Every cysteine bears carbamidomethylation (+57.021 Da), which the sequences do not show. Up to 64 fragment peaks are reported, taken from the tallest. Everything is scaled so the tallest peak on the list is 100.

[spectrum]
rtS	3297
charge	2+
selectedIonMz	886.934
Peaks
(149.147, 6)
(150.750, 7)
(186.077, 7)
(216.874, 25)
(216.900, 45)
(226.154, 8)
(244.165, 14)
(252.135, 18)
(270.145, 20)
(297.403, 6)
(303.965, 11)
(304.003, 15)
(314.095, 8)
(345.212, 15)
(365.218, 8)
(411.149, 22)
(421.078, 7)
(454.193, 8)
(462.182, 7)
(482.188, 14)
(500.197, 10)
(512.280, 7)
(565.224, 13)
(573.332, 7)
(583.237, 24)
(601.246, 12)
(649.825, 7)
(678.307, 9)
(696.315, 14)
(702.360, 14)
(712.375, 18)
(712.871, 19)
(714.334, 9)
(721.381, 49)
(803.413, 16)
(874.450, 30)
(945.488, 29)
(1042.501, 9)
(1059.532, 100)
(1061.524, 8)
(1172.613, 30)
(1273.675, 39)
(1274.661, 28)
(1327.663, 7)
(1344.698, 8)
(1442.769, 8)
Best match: ESDPATINAATELDTPK
Confidence in the match: firm, 99%
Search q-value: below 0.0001
From protein: Tenascin (TNC, F1MRZ6)
Taxon: Bos taurus
Precursor neutral mass: 1771.853 Da
Residues whose order the peaks leave open: E1-D3, E12-D14, P16-K17
Peaks accounted for:
244.165: y2+
345.212: y3+
702.360: y6+
803.413: y7+
874.450: y8+
945.488: y9+
1059.532: y10+
1172.613: y11+
1273.675: y12+
1344.698: y13+
721.381: y14++
500.197: b5+
601.246: b6+
714.334: b7+
226.154: y2-H2O+
1042.501: y10-NH3+
1327.663: y13-NH3+
712.375: y14-H2O++
712.871: y14-NH3++
314.095: b3-H2O+
411.149: b4-H2O+
482.188: b5-H2O+
583.237: b6-H2O+
696.315: b7-H2O+
252.135: int(PAT-H2O)
270.145: int(PAT)

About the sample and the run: The sample was obtained from Bos taurus. The study asks how a high versus moderate plane of nutrition from 2 to 12 weeks of age affects the proteome of the hypothalamic arcuate nucleus in dairy bull calves, in the context of earlier reproductive development. Arcuate nucleus tissue was collected at 12 weeks of age from calves in both diet groups and analysed by label-free proteomics, alongside miRNA and mRNA sequencing. The sample: material: hypothalamic arcuate nucleus. Digestion: trypsin. The measurements used Q Exactive HF as the mass spectrometer and HCD for fragmentation.